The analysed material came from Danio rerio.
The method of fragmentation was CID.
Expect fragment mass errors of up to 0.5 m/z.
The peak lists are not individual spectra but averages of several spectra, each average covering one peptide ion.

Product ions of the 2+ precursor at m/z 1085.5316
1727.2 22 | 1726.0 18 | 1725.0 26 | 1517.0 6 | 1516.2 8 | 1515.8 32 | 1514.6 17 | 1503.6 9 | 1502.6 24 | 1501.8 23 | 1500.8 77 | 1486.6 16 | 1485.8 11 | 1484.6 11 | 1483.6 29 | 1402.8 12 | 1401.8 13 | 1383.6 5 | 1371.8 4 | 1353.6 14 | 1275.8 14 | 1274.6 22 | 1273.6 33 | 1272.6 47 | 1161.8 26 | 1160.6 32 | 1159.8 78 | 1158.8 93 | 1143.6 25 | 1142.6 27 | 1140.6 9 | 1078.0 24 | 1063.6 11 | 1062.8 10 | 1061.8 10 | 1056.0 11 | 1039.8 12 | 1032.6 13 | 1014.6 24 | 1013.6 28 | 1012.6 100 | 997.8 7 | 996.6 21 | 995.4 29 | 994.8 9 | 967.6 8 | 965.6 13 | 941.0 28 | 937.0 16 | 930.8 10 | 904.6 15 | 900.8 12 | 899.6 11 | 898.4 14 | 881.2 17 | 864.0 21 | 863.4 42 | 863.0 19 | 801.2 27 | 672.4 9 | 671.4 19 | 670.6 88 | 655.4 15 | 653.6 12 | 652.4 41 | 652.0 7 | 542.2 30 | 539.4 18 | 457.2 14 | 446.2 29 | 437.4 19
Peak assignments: y6 (670.6); y9 (1061.8); y10 (1158.8); y11 (1272.6); y12 (1401.8); y15 (1725.0); y15^2+ (863.4); b4 (446.2); b8 (898.4); b9 (1012.6); b13 (1500.8); y10-H2O (1140.6); y12-H2O (1383.6); b9-NH3 (995.4); y6 isotope (671.4); b9-NH3 isotope (996.6); b9 isotope (1013.6); y10 isotope (1159.8); y11 isotope (1273.6); y12 isotope (1402.8); b13 isotope (1501.8); y15 isotope (1726.0)
Best candidate: C[+57.0215]LGDPLLENPPYMPPLESK
Match probability: 90%
Modified residues: carbamidomethylation on C1
Theoretical neutral mass: 2169.0486 Da
Explained intensity: 49%
Backbone bonds with an ion: 6 of 18